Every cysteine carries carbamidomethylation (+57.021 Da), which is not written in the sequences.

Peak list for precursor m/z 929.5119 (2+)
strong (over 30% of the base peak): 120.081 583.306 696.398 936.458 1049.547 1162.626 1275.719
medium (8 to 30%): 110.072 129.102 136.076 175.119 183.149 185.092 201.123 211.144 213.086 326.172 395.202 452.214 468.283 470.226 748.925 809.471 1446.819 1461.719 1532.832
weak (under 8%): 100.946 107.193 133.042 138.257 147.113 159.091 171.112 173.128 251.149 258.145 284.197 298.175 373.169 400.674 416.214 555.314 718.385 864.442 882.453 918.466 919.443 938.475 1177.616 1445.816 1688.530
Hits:
  DPLSGLLLLPAMLEGYR: 0.99
PTMs: none | Theoretical neutral mass: 1857.0070 Da | Bonds covered: 10 of 16 | Source protein: Envoplakin (Evpl, Q9D952) | Species: Mus musculus | Neutral mass: 1857.009 Da | Stretches of unproven order: D1-P2, P10-E14, G15-Y16
Matched peaks: 936.458 is y8, 1049.547 is y9, 1162.626 is y10, 583.306 is b6, 1275.719 is y11, 696.398 is b7, 175.119 is y1, 136.076 is Y immonium, 1532.832 is y14, 211.144 is internal PL, 183.149 is internal PL-CO, 809.471 is b8, 213.086 is b2, 470.226 is b5, 395.202 is y3, 326.172 is b3, 185.092 is a2, 452.214 is b5-H2O, 468.283 is internal PLSGL, 201.123 is internal LS, 171.112 is internal GL, 555.314 is a6, 919.443 is y8-NH3, 1445.816 is y13, 173.128 is internal LS-CO, 284.197 is internal GLL, 298.175 is a3, 918.466 is y8-H2O, 258.145 is internal LSG

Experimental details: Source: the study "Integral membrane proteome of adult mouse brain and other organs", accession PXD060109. Sample origin: Mus musculus. Recorded for this sample: genotype: wild type; material: bladder; extract: integral membrane fraction (carbonate-extracted); time: adult. Enzymatic digestion was performed using trypsin.